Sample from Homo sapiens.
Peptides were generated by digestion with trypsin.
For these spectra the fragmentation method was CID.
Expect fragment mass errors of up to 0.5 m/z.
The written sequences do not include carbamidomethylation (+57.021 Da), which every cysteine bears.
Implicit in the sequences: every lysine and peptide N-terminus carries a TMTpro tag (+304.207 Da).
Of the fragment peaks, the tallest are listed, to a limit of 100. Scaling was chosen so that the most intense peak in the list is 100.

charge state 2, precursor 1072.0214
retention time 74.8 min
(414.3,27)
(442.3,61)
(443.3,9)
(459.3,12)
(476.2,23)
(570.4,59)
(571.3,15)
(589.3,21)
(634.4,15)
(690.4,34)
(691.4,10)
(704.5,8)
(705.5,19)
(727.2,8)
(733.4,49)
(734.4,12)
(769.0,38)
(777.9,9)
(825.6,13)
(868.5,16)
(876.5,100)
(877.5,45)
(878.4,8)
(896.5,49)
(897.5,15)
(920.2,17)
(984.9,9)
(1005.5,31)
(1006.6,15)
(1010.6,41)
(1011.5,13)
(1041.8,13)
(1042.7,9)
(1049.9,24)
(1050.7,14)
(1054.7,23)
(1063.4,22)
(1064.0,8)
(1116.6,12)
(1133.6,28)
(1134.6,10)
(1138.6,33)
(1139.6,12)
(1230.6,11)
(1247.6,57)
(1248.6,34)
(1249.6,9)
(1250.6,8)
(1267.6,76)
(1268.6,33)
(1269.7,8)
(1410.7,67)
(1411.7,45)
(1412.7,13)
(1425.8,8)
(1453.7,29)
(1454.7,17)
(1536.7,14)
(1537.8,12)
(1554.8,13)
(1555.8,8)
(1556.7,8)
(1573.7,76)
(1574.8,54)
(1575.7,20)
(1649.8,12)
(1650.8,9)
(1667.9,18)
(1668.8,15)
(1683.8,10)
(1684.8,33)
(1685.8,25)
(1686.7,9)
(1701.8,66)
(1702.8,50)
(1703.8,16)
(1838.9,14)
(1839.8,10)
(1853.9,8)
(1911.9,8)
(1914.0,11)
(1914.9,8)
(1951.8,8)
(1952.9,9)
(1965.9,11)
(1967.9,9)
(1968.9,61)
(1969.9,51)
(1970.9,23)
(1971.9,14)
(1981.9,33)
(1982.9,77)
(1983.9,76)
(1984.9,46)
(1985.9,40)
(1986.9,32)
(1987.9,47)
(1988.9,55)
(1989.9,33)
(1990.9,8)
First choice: HQYYNQEWTLWDR
Match confidence: 99%
Other candidates: none found
Modified residues: only the fixed ones
Elemental formula: C93[13C]7H136N24[15N]2O27
Theoretical neutral mass: 2142.0244 Da
Backbone bonds with an ion: 12 of 12
From protein: Ubiquitin-like modifier-activating enzyme 1 (UBA1, P22314)
Organism: Homo sapiens
Residues whose order the peaks leave open: none
Fragment annotation: 476.2 -> y3, 589.3 -> y4, 690.4 -> y5, 876.5 -> y6, 1005.5 -> y7, 1133.6 -> y8, 1247.6 -> y9, 1410.7 -> y10, 1573.7 -> y11, 1701.8 -> y12, 442.3 -> b1, 570.4 -> b2, 733.4 -> b3, 896.5 -> b4, 1010.6 -> b5, 1138.6 -> b6, 1267.6 -> b7, 634.4 -> b7²⁺, 1453.7 -> b8, 1554.8 -> b9, 777.9 -> b9²⁺, 1667.9 -> b10, 1853.9 -> b11, 1968.9 -> b12, 459.3 -> y3-NH3, 1116.6 -> y8-NH3, 1230.6 -> y9-NH3, 1683.8 -> y12-H2O, 1536.7 -> b9-H2O, 1649.8 -> b10-H2O, 1951.8 -> b12-NH3, 414.3 -> a1, 705.5 -> a3, 868.5 -> a4, 1425.8 -> a8, 443.3 -> b1 13C, 691.4 -> y5 13C, 734.4 -> b3 13C, 877.5 -> y6 13C, 897.5 -> b4 13C, 1006.6 -> y7 13C, 1011.5 -> b5 13C, 1134.6 -> y8 13C, 1139.6 -> b6 13C, 1248.6 -> y9 13C, 1268.6 -> b7 13C, 1411.7 -> y10 13C, 1454.7 -> b8 13C, 1574.8 -> y11 13C, 1668.8 -> b10 13C, 1702.8 -> y12 13C, 1952.9 -> b12-NH3 13C, 1969.9 -> b12 13C